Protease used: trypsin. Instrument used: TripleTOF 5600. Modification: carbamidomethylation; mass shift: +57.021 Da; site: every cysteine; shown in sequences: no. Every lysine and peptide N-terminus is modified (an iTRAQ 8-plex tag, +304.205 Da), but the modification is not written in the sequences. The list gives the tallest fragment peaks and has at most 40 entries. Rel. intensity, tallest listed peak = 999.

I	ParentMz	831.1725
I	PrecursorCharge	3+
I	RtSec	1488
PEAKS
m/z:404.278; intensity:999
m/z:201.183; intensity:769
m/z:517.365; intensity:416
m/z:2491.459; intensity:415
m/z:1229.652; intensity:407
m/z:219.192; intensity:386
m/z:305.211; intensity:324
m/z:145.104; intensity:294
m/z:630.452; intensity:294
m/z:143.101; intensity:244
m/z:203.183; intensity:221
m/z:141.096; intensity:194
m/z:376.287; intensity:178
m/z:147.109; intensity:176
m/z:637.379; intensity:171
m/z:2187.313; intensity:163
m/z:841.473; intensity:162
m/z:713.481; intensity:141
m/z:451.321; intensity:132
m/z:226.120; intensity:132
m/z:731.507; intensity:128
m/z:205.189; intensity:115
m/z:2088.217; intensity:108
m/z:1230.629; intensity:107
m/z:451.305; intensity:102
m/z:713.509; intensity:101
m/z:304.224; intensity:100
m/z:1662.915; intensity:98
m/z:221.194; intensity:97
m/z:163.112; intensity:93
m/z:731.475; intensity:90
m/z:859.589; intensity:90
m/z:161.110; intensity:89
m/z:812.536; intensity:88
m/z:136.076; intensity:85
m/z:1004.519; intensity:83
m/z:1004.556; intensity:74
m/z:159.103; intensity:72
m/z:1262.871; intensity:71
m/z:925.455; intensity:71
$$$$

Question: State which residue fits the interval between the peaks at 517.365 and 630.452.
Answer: A residue mass of 113.084, that of leucine or isoleucine (L/I), matches the observed gap of 113.087.

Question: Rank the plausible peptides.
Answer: VILTVKPQYGFGEK (confidence 99%)

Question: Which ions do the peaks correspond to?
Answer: imm Y 136.076, internal-PQ 226.120, intact tag 305.211, a1 376.287, b1 404.278, y1 451.321, b2 517.365, b3 630.452, y3 637.379, b4-H2O 713.481, b4 731.507, y5 841.473, y6 1004.519, y8 1229.652, b6 1262.871, y13 2088.217

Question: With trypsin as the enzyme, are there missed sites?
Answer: Count: 0.

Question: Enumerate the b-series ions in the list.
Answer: b1, b2, b3, b4 and b6.

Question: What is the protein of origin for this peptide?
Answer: peptidylprolyl isomerase (Ahy_A09g045817, A0A445BN90), residues 229 to 242 (shared; other genes: 3).

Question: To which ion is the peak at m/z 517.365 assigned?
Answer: m/z 517.365 is due to b2, that is, the first 2 residues (VI), charge 1+.